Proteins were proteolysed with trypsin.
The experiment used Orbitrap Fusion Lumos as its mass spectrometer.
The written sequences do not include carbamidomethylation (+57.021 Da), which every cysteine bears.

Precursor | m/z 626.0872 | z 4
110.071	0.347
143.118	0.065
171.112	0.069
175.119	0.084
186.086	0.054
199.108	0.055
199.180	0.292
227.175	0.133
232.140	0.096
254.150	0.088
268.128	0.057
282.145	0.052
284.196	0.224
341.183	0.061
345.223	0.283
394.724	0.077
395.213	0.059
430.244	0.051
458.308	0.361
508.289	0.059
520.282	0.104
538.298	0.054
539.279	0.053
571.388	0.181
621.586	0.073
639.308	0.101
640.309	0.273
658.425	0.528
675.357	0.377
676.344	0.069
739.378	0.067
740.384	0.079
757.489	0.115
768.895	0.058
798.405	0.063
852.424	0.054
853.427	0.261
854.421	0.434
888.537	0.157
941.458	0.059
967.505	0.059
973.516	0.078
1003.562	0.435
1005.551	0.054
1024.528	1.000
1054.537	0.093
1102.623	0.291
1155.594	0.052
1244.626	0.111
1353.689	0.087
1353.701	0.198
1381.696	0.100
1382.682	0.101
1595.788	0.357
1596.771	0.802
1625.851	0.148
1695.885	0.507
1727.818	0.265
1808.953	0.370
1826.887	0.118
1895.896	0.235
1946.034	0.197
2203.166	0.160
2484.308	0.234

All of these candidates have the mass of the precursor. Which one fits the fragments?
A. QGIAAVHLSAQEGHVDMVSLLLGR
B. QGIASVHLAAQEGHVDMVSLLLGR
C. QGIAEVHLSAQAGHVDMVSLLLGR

Answer: B (QGIASVHLAAQEGHVDMVSLLLGR).

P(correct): 99%
Fragment assignments: 110.07 is immonium H, 143.12 is int. GI-CO, 171.11 is int. GI, 175.12 is y(1)+, 186.09 is b(2)+, 199.18 is int. LL-CO, 227.18 is int. LL, 232.14 is y(2)+, 282.15 is b(3)-NH3+, 284.20 is int. LLG, 345.22 is y(3)+, 394.72 is b(8)-H2O++, 395.21 is b(8)-NH3++, 430.24 is b(9)-H2O++, 458.31 is y(4)+, 538.30 is b(6)-H2O+, 539.28 is b(6)-NH3+, 571.39 is y(5)+, 621.59 is precursor-H2O++++, 658.43 is y(6)+, 675.36 is b(7)-H2O+, 676.34 is b(7)-NH3+, 757.49 is y(7)+, 768.90 is y(14)-NH3++, 798.41 is b(16)-H2O++, 888.54 is y(8)+, 973.52 is y(18)++, 1003.56 is y(9)+, 1102.62 is y(10)+, 1155.59 is b(23)-NH3++, 1244.63 is b(13)-H2O+, 1381.70 is b(14)-H2O+, 1382.68 is b(14)-NH3+, 1595.79 is b(16)-H2O+, 1596.77 is b(16)-NH3+, 1695.89 is y(16)+, 1727.82 is b(17)-NH3+, 1808.95 is y(17)+, 1826.89 is b(18)-NH3+, 1946.03 is y(18)+, 2203.17 is y(21)+